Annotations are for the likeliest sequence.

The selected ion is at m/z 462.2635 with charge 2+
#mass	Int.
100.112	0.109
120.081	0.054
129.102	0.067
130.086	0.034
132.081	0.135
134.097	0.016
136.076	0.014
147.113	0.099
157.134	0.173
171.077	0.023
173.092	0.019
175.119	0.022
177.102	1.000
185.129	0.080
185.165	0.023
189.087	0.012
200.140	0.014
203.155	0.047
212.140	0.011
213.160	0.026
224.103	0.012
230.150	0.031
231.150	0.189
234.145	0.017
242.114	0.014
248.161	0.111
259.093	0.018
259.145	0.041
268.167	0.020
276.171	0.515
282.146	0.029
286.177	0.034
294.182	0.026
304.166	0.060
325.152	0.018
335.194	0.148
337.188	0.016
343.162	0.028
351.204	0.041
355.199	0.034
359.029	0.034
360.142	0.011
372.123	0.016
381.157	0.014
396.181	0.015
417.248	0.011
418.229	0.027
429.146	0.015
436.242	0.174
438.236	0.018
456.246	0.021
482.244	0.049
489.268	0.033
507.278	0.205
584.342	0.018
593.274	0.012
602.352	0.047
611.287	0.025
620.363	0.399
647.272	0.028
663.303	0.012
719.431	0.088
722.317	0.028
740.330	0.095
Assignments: 147.113: y1; 248.161: y2; 335.194: y3; 436.242: y4; 507.278: y5; 620.363: y6; 719.431: y7; 304.166: b2; 417.248: b3; 129.102: y1-H2O; 130.086: y1-NH3; 230.150: y2-H2O; 418.229: y4-H2O; 489.268: y5-H2O; 602.352: y6-H2O; 177.102: a1; 276.171: a2; 157.134: int(IA-CO); 171.077: int(TS-H2O); 173.092: int(AT); 185.129: int(IA); 185.165: int(VI-CO); 189.087: int(TS); 213.160: int(VI); 268.167: int(IAT-H2O); 286.177: int(IAT); 120.081: imm. F
Match: [Carbamidomethyl]-FVIATSTK (prob. 0.85); something unlisted (prob. 0.15)
Modifications: carbamidomethylation on the N-terminus
Molecular formula: C42H70N10O13
Theoretical neutral mass: 922.5124 Da
Mass error: +0.1 ppm
Explained intensity: 74%
Bonds covered: 7 of 7
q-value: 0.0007
Source protein: Large ribosomal subunit protein eL6 (Rpl6, P47911)
Species: Mus musculus
Measured neutral mass: 922.512 Da

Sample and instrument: organism=Mus musculus. Experimental condition: strain: EGFP-SSC cell line; material: spermatogonial stem cell lysate; treatment: H3K9me2 peptide bait; time: 48 h differentiation co-culture; extract: biotin-streptavidin peptide pull-down, on-bead digest. Proteins were proteolysed with trypsin. The peptides were measured on Orbitrap Fusion Lumos. Multiply charged fragments may be listed at their singly charged m/z, since the data were charge-deconvoluted.